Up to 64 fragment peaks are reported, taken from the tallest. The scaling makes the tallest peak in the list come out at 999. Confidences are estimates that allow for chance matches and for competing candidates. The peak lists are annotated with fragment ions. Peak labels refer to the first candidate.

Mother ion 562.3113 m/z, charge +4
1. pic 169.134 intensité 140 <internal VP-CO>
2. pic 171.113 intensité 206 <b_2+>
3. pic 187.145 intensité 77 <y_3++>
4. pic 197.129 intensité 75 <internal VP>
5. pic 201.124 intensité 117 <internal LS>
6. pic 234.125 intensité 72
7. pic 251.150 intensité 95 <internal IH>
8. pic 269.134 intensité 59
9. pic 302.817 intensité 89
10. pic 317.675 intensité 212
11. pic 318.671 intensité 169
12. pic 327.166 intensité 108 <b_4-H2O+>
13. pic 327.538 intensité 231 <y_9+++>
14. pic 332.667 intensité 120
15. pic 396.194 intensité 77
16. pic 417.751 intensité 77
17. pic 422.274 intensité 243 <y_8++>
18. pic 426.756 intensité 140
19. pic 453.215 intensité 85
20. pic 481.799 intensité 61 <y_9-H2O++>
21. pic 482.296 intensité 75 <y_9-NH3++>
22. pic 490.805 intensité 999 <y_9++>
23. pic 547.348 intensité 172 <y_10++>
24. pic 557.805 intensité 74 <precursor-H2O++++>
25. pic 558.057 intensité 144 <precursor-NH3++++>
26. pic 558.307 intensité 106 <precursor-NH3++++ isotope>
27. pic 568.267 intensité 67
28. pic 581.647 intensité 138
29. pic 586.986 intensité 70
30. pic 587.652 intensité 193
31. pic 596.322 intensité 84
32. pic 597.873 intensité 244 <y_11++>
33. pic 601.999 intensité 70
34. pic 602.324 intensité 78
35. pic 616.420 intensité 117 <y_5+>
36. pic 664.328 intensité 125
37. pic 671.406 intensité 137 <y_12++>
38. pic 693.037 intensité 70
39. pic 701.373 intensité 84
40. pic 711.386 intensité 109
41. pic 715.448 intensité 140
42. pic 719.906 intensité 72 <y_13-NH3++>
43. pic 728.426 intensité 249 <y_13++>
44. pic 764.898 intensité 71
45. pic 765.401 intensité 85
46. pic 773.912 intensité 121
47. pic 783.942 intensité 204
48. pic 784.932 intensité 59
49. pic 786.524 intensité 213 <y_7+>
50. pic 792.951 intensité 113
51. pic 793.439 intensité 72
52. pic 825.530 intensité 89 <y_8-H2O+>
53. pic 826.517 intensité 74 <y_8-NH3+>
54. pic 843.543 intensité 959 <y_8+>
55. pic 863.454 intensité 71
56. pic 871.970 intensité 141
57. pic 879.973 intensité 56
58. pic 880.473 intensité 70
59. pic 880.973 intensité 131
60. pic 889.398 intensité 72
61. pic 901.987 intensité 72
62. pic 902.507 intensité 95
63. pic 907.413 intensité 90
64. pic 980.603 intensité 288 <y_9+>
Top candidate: VASSVPVENFTIHGGLSRILK with a sodium ion in place of a proton (+21.982 Da) (unlocalised)
ID confidence: probable
Protein: 2-oxoglutarate dehydrogenase complex component E1 (Ogdh, Q60597)
Residues: 620-640

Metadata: The sample is from Mus musculus. Sample details: strain: NRAS-mutated mouse melanoma cells; material: cultured melanoma cells; medium: HAM F-12 with 10% fetal bovine serum; extract: anti-ARAF immunoprecipitation, on-bead tryptic digest. enzyme=trypsin. Measured on Q Exactive HF-X (HCD).